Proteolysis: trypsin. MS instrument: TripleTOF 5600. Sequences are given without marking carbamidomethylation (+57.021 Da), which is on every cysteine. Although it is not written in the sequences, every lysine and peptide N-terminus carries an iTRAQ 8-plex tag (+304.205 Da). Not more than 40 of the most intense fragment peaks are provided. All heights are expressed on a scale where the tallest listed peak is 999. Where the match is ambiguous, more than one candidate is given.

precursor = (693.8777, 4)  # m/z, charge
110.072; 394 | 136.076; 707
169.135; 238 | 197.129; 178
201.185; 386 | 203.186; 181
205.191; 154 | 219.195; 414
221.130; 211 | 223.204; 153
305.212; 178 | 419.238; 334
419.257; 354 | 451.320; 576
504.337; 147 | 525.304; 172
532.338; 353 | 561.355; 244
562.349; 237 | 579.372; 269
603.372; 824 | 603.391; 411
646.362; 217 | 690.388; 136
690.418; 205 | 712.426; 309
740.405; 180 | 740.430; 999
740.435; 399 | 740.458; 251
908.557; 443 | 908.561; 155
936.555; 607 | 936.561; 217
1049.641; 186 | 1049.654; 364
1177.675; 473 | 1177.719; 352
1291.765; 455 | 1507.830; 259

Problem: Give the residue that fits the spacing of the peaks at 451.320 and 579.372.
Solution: Gap: 128.052 | Match: glutamine (Q) | Residue mass: 128.059

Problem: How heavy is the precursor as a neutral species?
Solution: The calculation (m/z − 1.00728) × 4 returns 2771.482 Da.

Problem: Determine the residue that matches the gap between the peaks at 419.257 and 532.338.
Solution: The residue mass of leucine or isoleucine (L/I) is 113.084, which matches the gap of 113.081.

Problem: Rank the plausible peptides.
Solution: NLAHPVIQNFSYETFQQK (secure, 99%)

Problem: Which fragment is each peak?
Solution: 110.072 [Imm-H]; 136.076 [Imm-Y]; 197.129 [int PV]; 305.212 [intact tag]; 419.238 [y4-NH3^2+]; 419.257 [b1]; 451.320 [y1]; 504.337 [a2]; 532.338 [b2]; 562.349 [y2-NH3]; 579.372 [y2]; 603.372 [b3]; 646.362 [b9^2+]; 690.418 [y3-NH3]; 740.435 [b4]; 908.561 [a6]; 936.555 [b6]; 1049.641 [b7]; 1177.719 [b8]; 1291.765 [b9]; 1507.830 [b11-H2O]

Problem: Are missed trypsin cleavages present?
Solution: Zero.

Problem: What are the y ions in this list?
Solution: y1 and y2.

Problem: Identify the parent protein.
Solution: Telomeric repeat-binding factor (TERF2, A0ABI7WAZ8), residues 245 to 262.